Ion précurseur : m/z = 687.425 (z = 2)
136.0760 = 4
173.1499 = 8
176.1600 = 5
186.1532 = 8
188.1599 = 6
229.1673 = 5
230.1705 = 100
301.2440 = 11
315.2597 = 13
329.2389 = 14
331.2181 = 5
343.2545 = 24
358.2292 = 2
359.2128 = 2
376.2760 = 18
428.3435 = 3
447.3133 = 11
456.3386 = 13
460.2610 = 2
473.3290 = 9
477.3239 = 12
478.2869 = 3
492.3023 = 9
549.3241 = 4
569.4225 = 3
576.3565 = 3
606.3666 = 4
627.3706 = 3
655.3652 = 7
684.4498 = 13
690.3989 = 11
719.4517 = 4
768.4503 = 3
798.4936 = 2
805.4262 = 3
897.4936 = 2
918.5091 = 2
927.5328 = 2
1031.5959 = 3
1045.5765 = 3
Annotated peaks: 230.1705 = cleaved tag, 315.2597 = a1+, 343.2545 = b1+, 376.2760 = y1+, 428.3435 = a2+, 447.3133 = y2+, 456.3386 = b2+, 569.4225 = b3+, 576.3565 = y3+, 684.4498 = b4+, 690.3989 = y4+, 798.4936 = b5+, 805.4262 = y5+, 918.5091 = y6+, 927.5328 = b6+, 1031.5959 = y7+
Peptide call: (+229.16)-LLLDNEAK(+229.16)
Confidence: almost certain, 99%
Runners-up: n/a
Formula: C56[13C]8H110N12[15N]2O18; Monoisotopic mass: 1372.8332 Da; Cleavages seen: 7 of 7; From protein: Adaptor protein complex 2 subunit mu (AP2M, A0A0M4IR32)
Probable co-eluting peptide: (+229.16)-VYYLETK(+229.16) [z=2] - 477.3239 = y2+, 492.3023 = b2+, 606.3666 = y3+, 655.3652 = b3+, 719.4517 = y4+, 768.4503 = b4+, 897.4936 = b5+, 1045.5765 = y6+

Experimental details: In terms of species, the sample is from Emiliania huxleyi. Enzyme: trypsin. Measured on Q Exactive HF (HCD).